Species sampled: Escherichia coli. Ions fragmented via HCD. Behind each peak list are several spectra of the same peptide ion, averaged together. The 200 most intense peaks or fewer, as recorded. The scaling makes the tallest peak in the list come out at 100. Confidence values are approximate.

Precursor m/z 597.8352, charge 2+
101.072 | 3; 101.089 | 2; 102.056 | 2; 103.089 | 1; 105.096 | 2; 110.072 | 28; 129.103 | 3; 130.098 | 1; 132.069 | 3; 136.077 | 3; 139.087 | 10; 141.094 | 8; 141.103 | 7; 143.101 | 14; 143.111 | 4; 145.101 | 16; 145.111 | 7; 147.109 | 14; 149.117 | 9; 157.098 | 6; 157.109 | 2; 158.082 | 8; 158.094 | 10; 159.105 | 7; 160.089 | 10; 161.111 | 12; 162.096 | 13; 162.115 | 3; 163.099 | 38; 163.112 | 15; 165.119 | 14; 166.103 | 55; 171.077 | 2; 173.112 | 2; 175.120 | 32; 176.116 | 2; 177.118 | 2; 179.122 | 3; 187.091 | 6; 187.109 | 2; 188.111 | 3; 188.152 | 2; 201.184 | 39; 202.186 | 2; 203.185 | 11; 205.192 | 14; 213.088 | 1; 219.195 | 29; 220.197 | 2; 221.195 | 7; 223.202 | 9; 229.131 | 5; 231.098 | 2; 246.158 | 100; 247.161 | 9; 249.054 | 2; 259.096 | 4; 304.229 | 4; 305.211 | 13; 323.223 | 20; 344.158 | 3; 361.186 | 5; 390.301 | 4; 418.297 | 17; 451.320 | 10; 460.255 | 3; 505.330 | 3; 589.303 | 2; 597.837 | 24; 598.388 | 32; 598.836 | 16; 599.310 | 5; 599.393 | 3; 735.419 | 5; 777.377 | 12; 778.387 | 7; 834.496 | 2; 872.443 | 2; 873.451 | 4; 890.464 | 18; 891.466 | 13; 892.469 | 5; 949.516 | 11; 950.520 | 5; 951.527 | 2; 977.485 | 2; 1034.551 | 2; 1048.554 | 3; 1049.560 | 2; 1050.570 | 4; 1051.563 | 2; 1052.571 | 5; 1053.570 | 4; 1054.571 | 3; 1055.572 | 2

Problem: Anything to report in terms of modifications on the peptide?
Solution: Yes. To report: an iTRAQ 8-plex tag on the N-terminus.

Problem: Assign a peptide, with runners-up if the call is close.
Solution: [+304.2054]-ISTEVDAR
Assignment confidence: confident
Lower-ranked matches: n/a

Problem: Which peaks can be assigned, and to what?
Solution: y1 (175.120), y2 (246.158), y3 (361.186), y4 (460.255), y5 (589.303), y7 (777.377), b1 (418.297), b2 (505.330), b4 (735.419), b5 (834.496), b6 (949.516), y1-H2O (157.109), y1-NH3 (158.094), y2-NH3 (229.131), y3-NH3 (344.158), a1 (390.301), parent++ (597.837), Imm-E (102.056), intact tag (305.211), y2 isotope (247.161), y7 isotope (778.387), b6 isotope (950.520), b6 2nd isotope (951.527)

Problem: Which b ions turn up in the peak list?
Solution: b1, b2, b4, b5 and b6.

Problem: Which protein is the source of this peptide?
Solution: Transaldolase B (talB, P0A870), residues 93 to 100.

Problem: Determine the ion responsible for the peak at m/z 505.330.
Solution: The signal at m/z 505.330 is annotated b2: the first 2 residues (IS), charge 1+.

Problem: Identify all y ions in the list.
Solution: y1, y2, y3, y4, y5 and y7.